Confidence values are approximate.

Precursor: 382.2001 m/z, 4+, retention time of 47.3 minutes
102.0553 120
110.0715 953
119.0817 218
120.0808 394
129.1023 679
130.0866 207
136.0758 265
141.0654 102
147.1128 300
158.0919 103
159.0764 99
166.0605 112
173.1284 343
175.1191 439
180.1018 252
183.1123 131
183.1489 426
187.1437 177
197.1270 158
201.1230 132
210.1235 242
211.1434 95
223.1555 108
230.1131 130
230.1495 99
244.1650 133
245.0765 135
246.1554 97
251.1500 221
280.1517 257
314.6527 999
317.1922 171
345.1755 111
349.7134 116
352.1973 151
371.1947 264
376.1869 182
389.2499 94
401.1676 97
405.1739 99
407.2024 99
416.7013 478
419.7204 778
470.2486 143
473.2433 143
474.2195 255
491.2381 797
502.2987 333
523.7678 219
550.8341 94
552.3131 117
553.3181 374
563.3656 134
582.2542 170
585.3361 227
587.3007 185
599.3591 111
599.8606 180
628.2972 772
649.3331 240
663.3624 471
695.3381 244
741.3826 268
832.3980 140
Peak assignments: 314.6527 y5(2+), 110.0715 imm H, 491.2381 y4, 419.7204 y7(2+), 628.2972 y5, 175.1191 y1, 183.1489 PL-CO internal, 741.3826 y6, 371.1947 y6(2+), 280.1517 y7(3+), 474.2195 b4, 251.1500 LH internal, 587.3007 b5, 317.1922 y3, 470.2486 y8(2+), 245.0765 DE internal, 102.0553 imm E, 345.1755 b3, 223.1555 LH-CO internal, 158.0919 y1-NH3, 230.1495 b2, 246.1554 y2, 211.1434 PL internal
Sequence: TKDELTPLHC(+71.04)AAR, fairly confident, 90%
Modifications: propionamide on C10
Calculated mass: 1524.7719 Da
Cleavages seen: 11 of 12
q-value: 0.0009
Protein: Ankyrin-1 (Ank1, Q02357)
Residues: 265-277

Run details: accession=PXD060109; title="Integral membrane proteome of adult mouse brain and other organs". The sample material stems from Mus musculus. Conditions of this sample: genotype: wild type; material: heart; extract: integral membrane fraction (carbonate-extracted); time: adult. The protease here was trypsin.